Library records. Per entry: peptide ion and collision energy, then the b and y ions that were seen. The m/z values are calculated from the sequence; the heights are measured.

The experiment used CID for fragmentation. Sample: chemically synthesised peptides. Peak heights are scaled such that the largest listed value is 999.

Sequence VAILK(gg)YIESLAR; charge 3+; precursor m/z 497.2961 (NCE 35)
171.113|130 [b2]  175.119|50 [y1]  246.156|150 [y2]  284.197|170 [b3]  288.161|30 [y5++]
320.213|20 [b5++]  344.703|90 [y6++]  359.240|120 [y3]  397.281|250 [b4]  401.745|80 [b6++]
426.235|210 [y7++]  446.272|500 [y4]  458.287|320 [b7++]  522.808|140 [b8++]  547.304|360 [y8++]
566.324|70 [b9++]  575.315|829 [y5]  603.846|629 [y9++]  622.866|60 [b10++]  639.419|140 [b5]
660.388|999 [y10++]  688.399|100 [y6]  695.906|290 [y11++]  802.482|150 [b6]  851.462|30 [y7]
915.566|50 [b7]

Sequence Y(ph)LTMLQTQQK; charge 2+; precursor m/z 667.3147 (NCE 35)
275.171|60 [y2]  357.121|280 [b2]  373.214|30 [y6++]  403.230|80 [y3]  438.734|10 [y7++]
458.169|549 [b3]  489.258|140 [y8++]  504.278|619 [y4]  545.800|90 [y9++]  589.209|230 [b4]
632.336|969 [y5]  702.293|539 [b5]  745.420|999 [y6]  830.352|320 [b6]  876.461|569 [y7]
931.399|110 [b7]  977.508|839 [y8]  1059.458|120 [b8]  1090.593|10 [y9]  1187.517|140 [b9]

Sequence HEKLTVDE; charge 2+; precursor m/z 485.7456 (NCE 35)
148.060|20 [y1]  254.648|20 [b4++]  263.087|290 [y2]  267.109|120 [b2]  305.171|10 [b5++]
352.695|10 [y6++]  354.706|60 [b6++]  362.156|60 [y3]  395.204|30 [b3]  412.219|999 [b7++]
417.216|10 [y7++]  463.203|150 [y4]  508.288|40 [b4]  576.288|20 [y5]  609.336|60 [b5]
704.383|170 [y6]  708.404|250 [b6]  823.431|90 [b7]  833.425|170 [y7]

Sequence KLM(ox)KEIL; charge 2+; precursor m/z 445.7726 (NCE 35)
132.102|37 [y1]  242.186|49 [b2]  245.186|111 [y2]  323.683|37 [b5++]  325.183|62 [y5++]
374.229|12 [y3]  380.225|999 [b6++]  381.725|37 [y6++]  389.222|345 [b3]  502.324|86 [y4]
517.317|99 [b4]  646.359|456 [b5]  649.359|222 [y5]  759.443|173 [b6]  762.443|358 [y6]

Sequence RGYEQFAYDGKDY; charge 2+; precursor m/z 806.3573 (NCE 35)
297.108|10 [y2]  416.180|20 [y7++]  425.203|20 [y3]  482.225|90 [y4]  506.236|50 [b4]
594.259|10 [b10++]  597.251|50 [y5]  634.294|60 [b5]  658.307|50 [b11++]  699.796|50 [y11++]
715.820|999 [b12++]  760.315|90 [y6]  781.363|90 [b6]  831.352|30 [y7]  852.400|230 [b7]
978.420|40 [y8]  1015.463|220 [b8]  1106.479|20 [y9]  1130.490|360 [b9]  1187.512|130 [b10]
1315.607|40 [b11]

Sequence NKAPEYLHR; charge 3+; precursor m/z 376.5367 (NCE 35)
156.593|41 [y2++]  175.119|143 [y1]  213.135|163 [y3++]  243.145|82 [b2]  270.642|82 [b5++]
294.666|530 [y4++]  312.178|571 [y2]  314.182|102 [b3]  352.174|143 [b6++]  359.188|693 [y5++]
407.714|469 [y6++]  408.716|41 [b7++]  411.235|61 [b4]  425.262|449 [y3]  443.233|999 [y7++]
477.246|102 [b8++]  507.280|184 [y8++]  540.278|367 [b5]  588.325|224 [y4]  703.341|163 [b6]
814.421|20 [y6]  816.425|20 [b7]

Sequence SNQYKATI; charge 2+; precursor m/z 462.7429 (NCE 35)
132.102|60 [y1]  202.082|200 [b2]  216.644|20 [y4++]  233.150|130 [y2]  304.187|40 [y3]
311.153|60 [b5++]  330.141|180 [b3]  346.672|50 [b6++]  362.205|290 [y6++]  397.196|999 [b7++]
419.227|340 [y7++]  432.282|559 [y4]  493.204|150 [b4]  595.345|490 [y5]  621.299|80 [b5]
692.336|120 [b6]  723.404|400 [y6]  793.384|709 [b7]